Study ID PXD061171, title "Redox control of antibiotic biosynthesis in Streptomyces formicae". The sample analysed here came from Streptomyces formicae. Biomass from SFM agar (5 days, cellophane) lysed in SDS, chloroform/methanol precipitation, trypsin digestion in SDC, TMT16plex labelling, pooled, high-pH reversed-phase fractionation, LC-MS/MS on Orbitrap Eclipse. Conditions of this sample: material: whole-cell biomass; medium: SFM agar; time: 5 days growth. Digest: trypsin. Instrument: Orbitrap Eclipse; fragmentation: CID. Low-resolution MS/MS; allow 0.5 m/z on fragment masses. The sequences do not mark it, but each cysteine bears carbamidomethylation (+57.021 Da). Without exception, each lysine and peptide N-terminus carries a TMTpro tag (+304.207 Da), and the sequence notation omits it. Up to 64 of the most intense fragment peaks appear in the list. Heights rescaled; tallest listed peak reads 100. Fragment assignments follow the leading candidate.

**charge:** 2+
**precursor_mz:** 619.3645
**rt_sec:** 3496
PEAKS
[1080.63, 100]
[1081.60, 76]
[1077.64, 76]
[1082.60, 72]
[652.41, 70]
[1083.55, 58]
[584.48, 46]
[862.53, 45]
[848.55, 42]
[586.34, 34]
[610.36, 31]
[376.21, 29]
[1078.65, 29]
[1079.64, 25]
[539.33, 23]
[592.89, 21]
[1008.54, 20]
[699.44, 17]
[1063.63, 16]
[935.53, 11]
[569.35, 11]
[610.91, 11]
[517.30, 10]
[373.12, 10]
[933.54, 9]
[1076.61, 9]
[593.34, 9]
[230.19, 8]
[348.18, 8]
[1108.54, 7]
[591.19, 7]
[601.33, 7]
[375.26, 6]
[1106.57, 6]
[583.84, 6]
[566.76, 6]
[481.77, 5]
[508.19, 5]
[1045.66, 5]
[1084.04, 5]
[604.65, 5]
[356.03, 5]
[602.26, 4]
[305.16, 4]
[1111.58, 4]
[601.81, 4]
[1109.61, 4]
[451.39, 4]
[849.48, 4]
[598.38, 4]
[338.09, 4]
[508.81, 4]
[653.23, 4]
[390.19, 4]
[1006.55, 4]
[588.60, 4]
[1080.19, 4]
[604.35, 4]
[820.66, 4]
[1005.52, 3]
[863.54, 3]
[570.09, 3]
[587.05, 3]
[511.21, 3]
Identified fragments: 348.18 (a(1)), 373.12 (y(3)-NH3), 376.21 (b(1)), 390.19 (y(3)), 539.33 (b(2)), 569.35 (y(5)-NH3), 586.34 (y(5)), 610.36 (p-H2O^2), 652.41 (b(3)), 653.23 (b(3)+i), 699.44 (y(6)), 848.55 (b(5)), 849.48 (b(5)+i), 862.53 (y(7)), 863.54 (y(7)+i), 935.53 (b(6)), 1045.66 (b(7)-H2O), 1063.63 (b(7))
Proposed peptide: AYLPVSQR, probability 0.99
Elemental formula: C50[13C]7H93N13[15N]2O15
Calculated mass: 1236.7151 Da
Precursor error: -0.5 ppm
Explained intensity: 34%
Cleavages seen: 6 of 7
Protein match: DNA polymerase III epsilon subunit (KY5_2824, A0A291Q889)
Organism: Streptomyces formicae
Stretches of unproven order: P4-V5